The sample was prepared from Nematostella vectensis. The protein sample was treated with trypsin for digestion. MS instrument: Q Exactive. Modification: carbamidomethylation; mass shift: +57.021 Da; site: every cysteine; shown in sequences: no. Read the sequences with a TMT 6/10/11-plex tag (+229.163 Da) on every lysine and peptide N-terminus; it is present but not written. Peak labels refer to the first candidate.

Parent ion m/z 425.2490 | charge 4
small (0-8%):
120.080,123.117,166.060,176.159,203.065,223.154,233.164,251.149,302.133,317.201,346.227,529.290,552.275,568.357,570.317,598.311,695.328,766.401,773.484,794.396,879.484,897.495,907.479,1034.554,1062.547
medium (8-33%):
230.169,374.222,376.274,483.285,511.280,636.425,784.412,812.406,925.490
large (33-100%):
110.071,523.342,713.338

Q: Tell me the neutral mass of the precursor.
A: The neutral mass is 1696.967 Da, from (m/z − 1.00728) × 4.

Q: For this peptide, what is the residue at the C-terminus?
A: K, that is, lysine.

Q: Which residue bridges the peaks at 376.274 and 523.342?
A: The spacing of 147.068 matches phenylalanine (F), whose residue mass is 147.068.

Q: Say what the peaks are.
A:
* 376.274 = y1
* 523.342 = y2
* 636.425 = y3
* 773.484 = y4
* 317.201 = b1
* 374.222 = b2
* 511.280 = b3
* 598.311 = b4
* 713.338 = b5
* 812.406 = b6
* 925.490 = b7
* 1062.547 = b8
* 695.328 = b5-H2O
* 794.396 = b6-H2O
* 907.479 = b7-H2O
* 346.227 = a2
* 483.285 = a3
* 570.317 = a4
* 784.412 = a6
* 897.495 = a7
* 1034.554 = a8
* 203.065 = int SD
* 223.154 = int IH-CO
* 251.149 = int IH
* 302.133 = int SDV
* 110.071 = H immonium
* 120.080 = F immonium
* 230.169 = tag ion

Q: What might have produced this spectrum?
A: SGHSDVIHIFK (confidence 99%)

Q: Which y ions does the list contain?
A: y1, y2, y3 and y4.